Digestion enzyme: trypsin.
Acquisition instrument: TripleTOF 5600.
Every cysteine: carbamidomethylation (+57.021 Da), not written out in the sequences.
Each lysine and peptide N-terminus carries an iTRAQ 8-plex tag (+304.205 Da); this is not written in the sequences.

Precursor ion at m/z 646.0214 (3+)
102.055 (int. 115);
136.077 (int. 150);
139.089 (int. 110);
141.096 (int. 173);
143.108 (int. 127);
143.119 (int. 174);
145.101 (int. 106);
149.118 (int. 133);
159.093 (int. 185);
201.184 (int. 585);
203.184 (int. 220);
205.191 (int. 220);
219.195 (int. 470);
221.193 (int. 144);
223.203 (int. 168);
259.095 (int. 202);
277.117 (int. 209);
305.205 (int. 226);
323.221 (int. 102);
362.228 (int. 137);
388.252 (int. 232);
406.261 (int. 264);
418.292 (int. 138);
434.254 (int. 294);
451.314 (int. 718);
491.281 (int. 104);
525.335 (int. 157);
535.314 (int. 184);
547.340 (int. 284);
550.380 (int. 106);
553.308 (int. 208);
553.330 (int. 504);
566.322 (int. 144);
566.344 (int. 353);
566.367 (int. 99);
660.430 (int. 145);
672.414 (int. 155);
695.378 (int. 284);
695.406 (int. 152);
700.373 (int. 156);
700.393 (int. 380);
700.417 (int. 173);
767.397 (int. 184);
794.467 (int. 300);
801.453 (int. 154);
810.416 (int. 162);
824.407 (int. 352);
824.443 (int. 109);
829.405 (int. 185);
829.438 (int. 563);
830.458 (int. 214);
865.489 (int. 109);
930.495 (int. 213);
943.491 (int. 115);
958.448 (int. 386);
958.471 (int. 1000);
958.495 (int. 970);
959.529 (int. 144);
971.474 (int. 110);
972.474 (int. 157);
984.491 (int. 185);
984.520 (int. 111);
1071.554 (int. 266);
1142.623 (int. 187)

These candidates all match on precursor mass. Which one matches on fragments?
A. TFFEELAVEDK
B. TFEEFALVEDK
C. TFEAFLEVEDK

Option: A; peptide: TFFEELAVEDK.

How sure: 99%
Peak identities:
451.314  y1
566.344  y2
695.378  y3
794.467  y4
865.489  y5
406.261  b1
553.330  b2
700.393  b3
829.438  b4
958.471  b5
1071.554  b6
1142.623  b7
535.314  b2-H2O
525.335  a2
672.414  a3
102.055  E immonium